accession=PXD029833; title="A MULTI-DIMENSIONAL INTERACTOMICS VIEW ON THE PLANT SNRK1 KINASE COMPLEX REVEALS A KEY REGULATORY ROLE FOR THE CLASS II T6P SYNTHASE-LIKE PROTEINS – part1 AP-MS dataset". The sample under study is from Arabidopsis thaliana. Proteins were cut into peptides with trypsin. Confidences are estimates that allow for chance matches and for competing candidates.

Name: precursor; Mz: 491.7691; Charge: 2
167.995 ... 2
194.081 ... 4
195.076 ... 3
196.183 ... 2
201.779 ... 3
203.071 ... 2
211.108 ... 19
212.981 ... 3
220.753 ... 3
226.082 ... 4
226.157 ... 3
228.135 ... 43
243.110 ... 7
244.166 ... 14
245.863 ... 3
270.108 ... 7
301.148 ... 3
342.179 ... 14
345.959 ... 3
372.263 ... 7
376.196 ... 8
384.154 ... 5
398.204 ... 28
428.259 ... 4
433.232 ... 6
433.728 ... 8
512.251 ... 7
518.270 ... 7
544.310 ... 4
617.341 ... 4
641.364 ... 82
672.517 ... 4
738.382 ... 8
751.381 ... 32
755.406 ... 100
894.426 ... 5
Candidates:
- VQNPGDKPK, 0.99
PTMs: none | Chemical formula: C42H71N13O14 | Mass error: -0.7 ppm | Explained intensity: 77% | Bonds covered: 5 of 8 | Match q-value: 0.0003 | Precursor neutral mass: 981.524 Da | Order taken from the database: V1-Q2, G5-D6, P8-K9
Assignments: 244.166: y2 +PK; 372.263: y3 +K; 544.310: y5 +GD; 641.364: y6 +P; 755.406: y7 +N; 228.135: b2 +VQ; 342.179: b3 +N; 226.157: y2-H2O; 738.382: y7-NH3; 433.232: y8-H2O^2+; 433.728: y8-NH3^2+; 211.108: b2-NH3; 243.110: int(QN); 270.108: int(PGD); 384.154: int(NPGD); 398.204: int(PGDK)